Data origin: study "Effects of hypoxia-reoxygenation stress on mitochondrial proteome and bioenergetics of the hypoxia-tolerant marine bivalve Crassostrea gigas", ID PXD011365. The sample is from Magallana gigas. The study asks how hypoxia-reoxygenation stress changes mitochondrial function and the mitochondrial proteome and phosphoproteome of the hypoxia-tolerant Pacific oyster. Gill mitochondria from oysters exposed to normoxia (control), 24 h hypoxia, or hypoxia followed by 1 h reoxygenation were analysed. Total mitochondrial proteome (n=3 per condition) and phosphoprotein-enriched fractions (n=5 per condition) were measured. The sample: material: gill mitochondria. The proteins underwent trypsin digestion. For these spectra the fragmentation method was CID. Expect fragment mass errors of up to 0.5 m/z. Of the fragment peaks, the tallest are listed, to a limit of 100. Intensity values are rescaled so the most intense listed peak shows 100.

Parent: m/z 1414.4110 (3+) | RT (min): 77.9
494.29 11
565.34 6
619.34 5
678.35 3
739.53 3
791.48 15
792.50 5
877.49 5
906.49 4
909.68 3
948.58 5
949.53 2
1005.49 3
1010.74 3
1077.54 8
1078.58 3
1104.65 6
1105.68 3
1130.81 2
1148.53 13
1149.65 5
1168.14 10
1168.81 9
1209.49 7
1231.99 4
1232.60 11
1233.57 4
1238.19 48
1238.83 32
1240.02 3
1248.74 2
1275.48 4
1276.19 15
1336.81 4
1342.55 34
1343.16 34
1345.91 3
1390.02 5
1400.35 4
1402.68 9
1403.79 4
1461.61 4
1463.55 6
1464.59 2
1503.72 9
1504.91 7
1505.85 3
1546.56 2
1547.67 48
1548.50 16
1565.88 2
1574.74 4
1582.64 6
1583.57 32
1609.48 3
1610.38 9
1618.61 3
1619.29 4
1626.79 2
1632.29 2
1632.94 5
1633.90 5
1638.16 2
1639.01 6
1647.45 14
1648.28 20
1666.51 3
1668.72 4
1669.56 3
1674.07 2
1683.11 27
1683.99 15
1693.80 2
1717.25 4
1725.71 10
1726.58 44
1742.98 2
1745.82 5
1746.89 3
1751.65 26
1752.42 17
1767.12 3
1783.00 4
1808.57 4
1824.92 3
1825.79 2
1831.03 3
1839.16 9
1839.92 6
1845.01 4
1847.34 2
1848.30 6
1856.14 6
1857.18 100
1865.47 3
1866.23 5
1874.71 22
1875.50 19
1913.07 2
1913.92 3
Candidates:
* TDTVLPIHAEAPAFTEMSVEQEVLETGIKVVDLLAPYSK	confident
Elemental formula: C191H306N44O62S
Monoisotopic mass: 4240.1865 Da
Precursor error: +5.8 ppm
Share of listed intensity explained: 45%
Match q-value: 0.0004
Order taken from the database: T1-D2, T3-V4, P6-I7, P12-E16, S18-E22, P36-K39
Annotation: 1238.19 = y34^3, 1547.67 = y28^2, 1342.55 = y37^3, 1683.11 = y31^2, 1751.65 = y32^2, 1874.71 = b35^2, 791.48 = y7, 1647.45 = y30^2, 1148.53 = b11, 1232.60 = y11, 494.29 = y4, 1725.71 = b32^2, 1168.14 = y32^3, 1402.68 = y13, 1839.16 = b34^2, 1503.72 = y14, 1077.54 = b10, 1504.91 = y14 M+1, 565.34 = y5, 1104.65 = y10, 948.58 = b9, 1745.82 = y16, 792.50 = y7 M+1, 1149.65 = b11 M+1, 1632.94 = y15, 877.49 = b8, 1633.90 = y15 M+1, 906.49 = y8, 1403.79 = y13 M+1, 1845.01 = y17, 1233.57 = y11 M+1, 1005.49 = y9, 1078.58 = b10 M+1, 678.35 = y6, 1746.89 = y16 M+1, 1105.68 = y10 M+1, 1824.92 = b17, 1345.91 = y12, 1693.80 = b16, 1248.74 = b23^2, 1913.07 = y35^2, 949.53 = b9 M+1, 1825.79 = b17 M+1